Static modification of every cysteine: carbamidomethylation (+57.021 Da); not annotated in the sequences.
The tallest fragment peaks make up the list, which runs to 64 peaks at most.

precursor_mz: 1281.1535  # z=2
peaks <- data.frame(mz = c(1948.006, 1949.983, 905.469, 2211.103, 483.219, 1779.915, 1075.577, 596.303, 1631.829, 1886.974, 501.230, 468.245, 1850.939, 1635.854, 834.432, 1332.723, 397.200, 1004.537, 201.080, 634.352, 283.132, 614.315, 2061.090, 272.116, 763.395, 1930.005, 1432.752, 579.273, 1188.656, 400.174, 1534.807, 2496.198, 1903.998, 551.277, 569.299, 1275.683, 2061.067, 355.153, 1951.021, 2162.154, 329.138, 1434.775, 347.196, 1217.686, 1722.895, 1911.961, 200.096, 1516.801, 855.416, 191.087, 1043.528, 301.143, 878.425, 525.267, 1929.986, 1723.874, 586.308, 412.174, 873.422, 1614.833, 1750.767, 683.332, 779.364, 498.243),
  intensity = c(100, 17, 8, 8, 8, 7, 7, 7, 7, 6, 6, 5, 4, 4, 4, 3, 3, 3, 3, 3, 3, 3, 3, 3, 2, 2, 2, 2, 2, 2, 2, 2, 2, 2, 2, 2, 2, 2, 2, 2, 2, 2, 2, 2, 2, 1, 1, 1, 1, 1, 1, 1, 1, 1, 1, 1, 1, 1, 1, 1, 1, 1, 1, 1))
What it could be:
1. AEAQTIPAGSTTTGSIAVAAESTVATR - secure
Mods: none
Theoretical neutral mass: 2560.2980 Da
Organism: Streptomyces rimosus
Observed mass: 2560.292 Da
Marked peaks:
b5-H2O 483.219
b5 501.230
b6-H2O 596.303
b6 614.315
y6 634.352
y7 763.395
y8 834.432
y9 905.469
y10 1004.537
y11 1075.577
y12 1188.656
y13 1275.683
y14 1332.723
y16-H2O 1516.801
y16 1534.807
y17 1635.854
y18 1722.895
y19 1779.915
y20 1850.939
y21-H2O 1929.986
y21 1948.006
y22 2061.090
y23 2162.154

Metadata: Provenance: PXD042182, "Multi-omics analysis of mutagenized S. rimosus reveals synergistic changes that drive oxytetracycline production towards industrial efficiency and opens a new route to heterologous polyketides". Sample from Streptomyces rimosus subsp. rimosus. Multi-omics comparison of wild-type Streptomyces rimosus with a classical-mutagenesis oxytetracycline hyperproducer, and a derivative in which the oxytetracycline cluster was deleted, grown in mannitol minimal medium. Label-free proteomes were taken during the oxytetracycline production phase (24 h) in biological triplicates. The runs here are MaxQuant peak-list partitions that each contain spectra from all samples. Conditions of this sample: material: cells. The digesting enzyme was trypsin. Note that the instrument was Q Exactive HF. Charge deconvolution was applied to those fragments whose charge was readable.